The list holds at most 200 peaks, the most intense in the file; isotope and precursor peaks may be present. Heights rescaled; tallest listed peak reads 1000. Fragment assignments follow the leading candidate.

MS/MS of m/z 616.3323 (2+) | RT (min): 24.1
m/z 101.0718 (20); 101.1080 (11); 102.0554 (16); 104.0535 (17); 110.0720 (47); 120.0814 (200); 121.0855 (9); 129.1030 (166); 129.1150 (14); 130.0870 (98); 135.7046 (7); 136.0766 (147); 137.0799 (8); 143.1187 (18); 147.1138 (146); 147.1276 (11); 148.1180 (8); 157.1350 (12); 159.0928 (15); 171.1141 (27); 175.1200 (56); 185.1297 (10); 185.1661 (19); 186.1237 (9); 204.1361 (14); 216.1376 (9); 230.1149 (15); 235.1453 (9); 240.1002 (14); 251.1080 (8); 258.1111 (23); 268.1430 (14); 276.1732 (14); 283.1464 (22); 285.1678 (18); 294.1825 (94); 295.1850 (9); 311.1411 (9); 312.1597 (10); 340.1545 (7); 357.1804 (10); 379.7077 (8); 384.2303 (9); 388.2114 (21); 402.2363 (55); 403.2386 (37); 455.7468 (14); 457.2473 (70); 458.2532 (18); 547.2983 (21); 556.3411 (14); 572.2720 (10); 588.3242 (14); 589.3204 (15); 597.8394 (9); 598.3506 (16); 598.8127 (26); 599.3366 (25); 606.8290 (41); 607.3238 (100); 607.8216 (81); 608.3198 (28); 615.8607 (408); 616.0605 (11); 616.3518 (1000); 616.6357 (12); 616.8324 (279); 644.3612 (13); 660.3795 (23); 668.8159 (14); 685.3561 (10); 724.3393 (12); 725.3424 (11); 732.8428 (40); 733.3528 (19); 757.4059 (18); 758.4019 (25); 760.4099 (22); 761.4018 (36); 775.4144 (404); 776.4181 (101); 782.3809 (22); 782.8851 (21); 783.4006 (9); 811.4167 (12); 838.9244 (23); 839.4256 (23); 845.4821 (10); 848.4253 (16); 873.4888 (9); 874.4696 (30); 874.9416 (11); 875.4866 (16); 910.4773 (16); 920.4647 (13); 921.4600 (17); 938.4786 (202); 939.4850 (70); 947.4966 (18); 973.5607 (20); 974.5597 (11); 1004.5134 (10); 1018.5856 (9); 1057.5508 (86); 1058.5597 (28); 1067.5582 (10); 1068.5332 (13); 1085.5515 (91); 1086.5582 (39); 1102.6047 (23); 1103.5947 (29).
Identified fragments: 147.11 is y1; 294.18 is y2; 457.25 is y3; 572.27 is y4; 685.36 is y5; 848.43 is y6; 947.50 is y7; 1103.59 is y8; 285.17 is b2; 547.30 is b4; 660.38 is b5; 775.41 is b6; 388.21 is b6++; 938.48 is b7; 1085.55 is b8; 129.10 is y1-H2O; 130.09 is y1-NH3; 276.17 is y2-H2O; 268.14 is b2-NH3; 757.41 is b6-H2O; 920.46 is b7-H2O; 921.46 is b7-NH3; 1068.53 is b8-NH3; 101.07 is a1; 910.48 is a7; 1057.55 is a8; 607.32 is precursor-H2O++; 283.15 is int YF-CO; 311.14 is int YF; 101.11 is Imm-K; 120.08 is Imm-F; 129.12 is Imm-R; 136.08 is Imm-Y; 121.09 is Imm-F M+1; 137.08 is Imm-Y M+1; 148.12 is y1 M+1; 295.19 is y2 M+1; 458.25 is y3 M+1; 607.82 is precursor-H2O++ M+1; 608.32 is precursor-H2O++ M+2; 776.42 is b6 M+1; 939.49 is b7 M+1; 1058.56 is a8 M+1; 1086.56 is b8 M+1
Putative peptide: QRVYLDYFK
Confidence: confident
Modified residues: none
Elemental formula: C59H86N14O15
Theoretical neutral mass: 1230.6397 Da
Mass error: +8.4 ppm
Matched intensity: 47%
Cleavages seen: 8 of 8
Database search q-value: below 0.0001
Source protein: Methionine biosynthesis MetW (DEACI_0197, A0A8S0WVG6)
Location: 312-320
Taxon: Acididesulfobacillus acetoxydans
Measured neutral mass: 1230.650 Da
Order not shown by the fragments: none

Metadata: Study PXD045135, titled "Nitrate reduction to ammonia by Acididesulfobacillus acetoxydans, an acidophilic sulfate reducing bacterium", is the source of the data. The sample comes from Acididesulfobacillus acetoxydans. Conditions of this sample: strain: DSM 29876; material: cells; medium: anoxic basal medium with glycerol and yeast extract; time: mid-exponential phase; treatment: nitrate as electron acceptor (20 mM nitrate). Digestion: trypsin. The instrument in this experiment was Orbitrap Exploris 480; ions were fragmented by HCD.